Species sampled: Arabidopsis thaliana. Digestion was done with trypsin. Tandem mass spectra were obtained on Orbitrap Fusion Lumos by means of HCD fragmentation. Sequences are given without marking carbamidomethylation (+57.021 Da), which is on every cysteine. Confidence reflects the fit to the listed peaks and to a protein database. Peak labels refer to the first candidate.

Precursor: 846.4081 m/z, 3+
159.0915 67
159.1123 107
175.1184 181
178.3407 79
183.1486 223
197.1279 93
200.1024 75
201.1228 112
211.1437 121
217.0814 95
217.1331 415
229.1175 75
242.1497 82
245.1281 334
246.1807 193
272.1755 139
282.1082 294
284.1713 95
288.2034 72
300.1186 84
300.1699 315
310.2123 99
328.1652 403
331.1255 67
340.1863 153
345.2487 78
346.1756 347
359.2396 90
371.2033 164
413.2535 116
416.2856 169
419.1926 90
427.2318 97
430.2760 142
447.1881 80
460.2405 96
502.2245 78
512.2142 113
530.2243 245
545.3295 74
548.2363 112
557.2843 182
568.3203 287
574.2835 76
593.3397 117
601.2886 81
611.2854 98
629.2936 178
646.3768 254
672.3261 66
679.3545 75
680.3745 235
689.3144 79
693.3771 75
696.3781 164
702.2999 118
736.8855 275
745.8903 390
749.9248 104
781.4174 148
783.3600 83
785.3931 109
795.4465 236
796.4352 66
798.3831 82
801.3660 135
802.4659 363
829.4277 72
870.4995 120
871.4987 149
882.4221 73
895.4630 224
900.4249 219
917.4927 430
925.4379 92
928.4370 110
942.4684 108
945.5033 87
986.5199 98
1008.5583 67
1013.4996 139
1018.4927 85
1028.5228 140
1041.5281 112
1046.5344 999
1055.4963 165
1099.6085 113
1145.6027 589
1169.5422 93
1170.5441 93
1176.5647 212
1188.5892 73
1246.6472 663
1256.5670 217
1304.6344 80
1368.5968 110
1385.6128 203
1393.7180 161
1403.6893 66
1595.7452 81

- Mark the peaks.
  175.12 y1+ +R | 288.20 y2+ +L | 359.24 y3+ +A | 430.28 y4+ +A | 593.34 y5+ +Y | 680.37 y6+ +S | 781.42 y7+ +T | 895.46 y8+ +N | 1055.50 y9+ +C | 1169.54 y10+ +N | 1256.57 y11+ +S | 1385.61 y12+ +E | 1595.75 y14+ +PI | 798.38 y14++ | 300.17 b2+ +LW | 413.25 b3+ +L | 942.47 b8+ | 1368.60 y12-NH3+ | 925.44 b8-NH3+ | 272.18 a2+ | 159.09 Imm-W | 1170.54 y10+ iso1

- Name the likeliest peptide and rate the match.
  - LWLANSEQPIESNCNTSYAALR, 0.99
Likely interfering peptide: DSPFTVEDGVTEAVVK (2+, m/z 846.92): 246.18 y2+ | 300.12 b3+ | 345.25 y3+ | 416.29 y4+ | 447.19 b4+ | 545.33 y5+ | 548.24 b5+ | 646.38 y6+ | 802.47 y8+ | 917.49 y9+ | 1046.53 y10+ | 1145.60 y11+ | 1246.65 y12+ | 1393.72 y13+